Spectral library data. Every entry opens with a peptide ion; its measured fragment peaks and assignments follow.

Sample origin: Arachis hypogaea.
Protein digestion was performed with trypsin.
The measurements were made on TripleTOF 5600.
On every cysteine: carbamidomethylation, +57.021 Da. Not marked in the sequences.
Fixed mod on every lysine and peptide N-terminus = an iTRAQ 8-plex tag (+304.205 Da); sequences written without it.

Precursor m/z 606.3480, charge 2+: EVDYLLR
110.07 [6]
136.08 [12] = immonium Y
141.10 [6]
143.10 [5]
143.11 [3]
145.10 [9]
147.11 [6]
153.11 [4]
158.09 [4] = y1-NH3
159.10 [4]
160.09 [3]
161.11 [3]
163.11 [4]
175.12 [19] = y1
201.18 [16]
203.18 [7]
205.19 [2]
219.19 [10]
221.19 [4]
255.09 [7]
259.10 [6]
279.10 [3]
288.20 [2] = y2
305.21 [7] = tag ion
323.21 [3]
323.23 [3]
418.30 [4]
434.25 [8] = b1
434.27 [6]
451.32 [13]
451.34 [3]
468.27 [3]
522.34 [3]
534.33 [3]
564.35 [34] = y4
564.38 [3]
637.40 [3]
648.33 [12]
648.35 [10] = b3
648.37 [7]
679.38 [3] = y5
691.40 [2]
711.40 [2]
778.43 [2]
778.46 [6] = y6
778.48 [3]
782.42 [2]
811.42 [5] = b4
907.47 [9]
907.50 [8]
907.53 [7]
908.52 [4]
909.49 [3]
924.51 [6] = b5
994.52 [3]
1064.57 [3]
1065.61 [3]
1066.58 [4]
1067.62 [3]
1069.58 [4]
1069.64 [3]
1071.62 [4]
1211.59 [3]
1211.70 [100] = precursor
Match confidence: high

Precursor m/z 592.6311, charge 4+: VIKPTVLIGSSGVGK
110.07 [34]
136.07 [53]
138.04 [18]
141.09 [23]
143.10 [46]
145.10 [41]
147.11 [26]
158.09 [22]
175.12 [46]
186.12 [19]
201.12 [23]
201.18 [100]
203.18 [29]
205.19 [23]
219.19 [55]
221.19 [24]
229.12 [21]
272.14 [18]
304.21 [17]
305.21 [82] = tag ion
323.22 [16]
388.29 [16]
390.21 [25]
404.28 [74] = b1
417.28 [18]
417.31 [17]
418.29 [23]
418.31 [32]
451.31 [52]
451.33 [39] = y1
504.33 [17]
505.33 [21]
508.33 [66] = y2
508.35 [65]
515.33 [15]
517.36 [34] = b2
519.26 [49]
538.34 [15]
563.36 [23]
564.41 [15]
573.34 [46]
573.38 [22]
580.37 [17]
616.44 [22]
618.33 [28]
622.35 [18]
623.93 [16] = b6++
680.48 [17] = b7++
704.43 [22]
704.47 [22]
715.46 [22]
732.37 [33]
818.48 [52]
818.51 [49]
828.54 [15]
861.39 [30]
861.42 [38]
872.39 [15]
888.47 [14]
917.57 [15] = y13-NH3++
949.67 [42] = b3
1074.52 [25]
1218.84 [15]
1359.89 [30] = b7
Match confidence: high

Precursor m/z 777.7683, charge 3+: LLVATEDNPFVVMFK
139.08 [3]
141.09 [4]
143.10 [7]
145.10 [7]
147.10 [4]
149.11 [3]
201.18 [18]
203.18 [5]
205.19 [7]
215.12 [3]
217.13 [23]
219.19 [14]
221.19 [4]
223.20 [5]
230.07 [3]
231.09 [3]
233.13 [3]
245.13 [15]
297.12 [3]
304.22 [3]
305.21 [10]
325.12 [3]
341.11 [3]
344.20 [9] = internal PFV
346.12 [4] = internal TED
390.30 [5] = a1
417.16 [3] = internal ATED
418.29 [46] = b1
443.27 [3] = internal PFVV
451.32 [31] = y1
460.17 [4] = internal TEDN
503.38 [6] = a2
530.38 [3]
531.21 [5]
531.38 [55] = b2
580.83 [5]
598.39 [41] = y2
602.45 [6] = a3
610.31 [4]
630.45 [58] = b3
701.49 [36] = b4
729.43 [33] = y3
784.52 [3]
784.53 [7] = b5-H2O
802.54 [12] = b5
828.50 [34] = y4
829.49 [6]
913.56 [4] = b6-H2O
927.57 [16] = y5
931.56 [4] = b6
931.59 [5]
1046.62 [28] = b7
1047.59 [4]
1115.65 [4]
1132.67 [5]
1142.65 [4] = b8-H2O
1142.67 [4]
1143.62 [5] = b8-NH3
1143.65 [4] = b8-H2O iso1
1160.66 [100] = b8
1240.67 [5] = b9-NH3
1257.70 [9] = b9
1359.74 [8]
1387.74 [5] = b10-NH3
Match confidence: high